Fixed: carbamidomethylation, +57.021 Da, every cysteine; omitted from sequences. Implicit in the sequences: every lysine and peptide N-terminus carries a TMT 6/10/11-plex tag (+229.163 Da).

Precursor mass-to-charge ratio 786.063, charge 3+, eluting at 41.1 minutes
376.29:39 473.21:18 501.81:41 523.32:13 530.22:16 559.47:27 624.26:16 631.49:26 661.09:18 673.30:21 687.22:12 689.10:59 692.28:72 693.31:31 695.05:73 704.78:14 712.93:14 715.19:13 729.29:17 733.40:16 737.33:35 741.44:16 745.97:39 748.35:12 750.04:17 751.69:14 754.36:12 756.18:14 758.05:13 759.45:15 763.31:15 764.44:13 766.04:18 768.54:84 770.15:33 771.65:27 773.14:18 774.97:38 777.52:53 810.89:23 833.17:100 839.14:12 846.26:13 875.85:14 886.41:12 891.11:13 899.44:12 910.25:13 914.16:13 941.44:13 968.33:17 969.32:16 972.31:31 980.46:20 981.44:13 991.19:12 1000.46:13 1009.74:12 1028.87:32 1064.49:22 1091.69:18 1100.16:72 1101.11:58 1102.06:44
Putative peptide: AIYDFEAAEDNELTFK with a sodium ion in place of a proton (+21.982 Da) (unlocalised) (prob. 90%)
Protein match: Signal transducing adapter molecule 1 (STAM, Q92783)
Position in protein: 217-232
Measured neutral mass: 2355.167 Da
Peak annotations:
376.29 39 y1
473.21 18 ?
501.81 41 ?
523.32 13 y2
530.22 16 ?
559.47 27 ?
624.26 16 y3
631.49 26 ?
661.09 18 ?
673.30 21 ?
687.22 12 ?
689.10 59 b10++
692.28 72 b4
693.31 31 b4 isotope
695.05 73 y10++
704.78 14 ?
712.93 14 ?
715.19 13 ?
729.29 17 ?
733.40 16 ?
737.33 35 y4
741.44 16 ?
745.97 39 b11++
748.35 12 ?
750.04 17 ?
751.69 14 ?
754.36 12 ?
756.18 14 ?
758.05 13 ?
759.45 15 y11++
763.31 15 ?
764.44 13 ?
766.04 18 ?
768.54 84 ?
770.15 33 ?
771.65 27 ?
773.14 18 ?
774.97 38 ?
777.52 53 ?
810.89 23 ?
833.17 100 y12++
839.14 12 ?
846.26 13 ?
875.85 14 ?
886.41 12 ?
891.11 13 ?
899.44 12 ?
910.25 13 ?
914.16 13 ?
941.44 13 ?
968.33 17 b6
969.32 16 ?
972.31 31 y14++
980.46 20 y6
981.44 13 y6 isotope
991.19 12 b15++
1000.46 13 ?
1009.74 12 ?
1028.87 32 y15++
1064.49 22 ?
1091.69 18 ?
1100.16 72 ?
1101.11 58 ?
1102.06 44 ?

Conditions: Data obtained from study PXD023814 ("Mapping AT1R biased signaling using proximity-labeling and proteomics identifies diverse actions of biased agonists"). Taxonomy: Homo sapiens. Recorded for this sample: material: cells (streptavidin-enriched proximity-labeled proteins); genotype: doxycycline-inducible AT1R-APEX overexpression; extract: biotin-streptavidin enrichment; method: TMT multiplexed labeling, Orbitrap. enzyme=trypsin. The fragmentation method was CID. Fragment masses are of low resolution, good to about 0.5 m/z.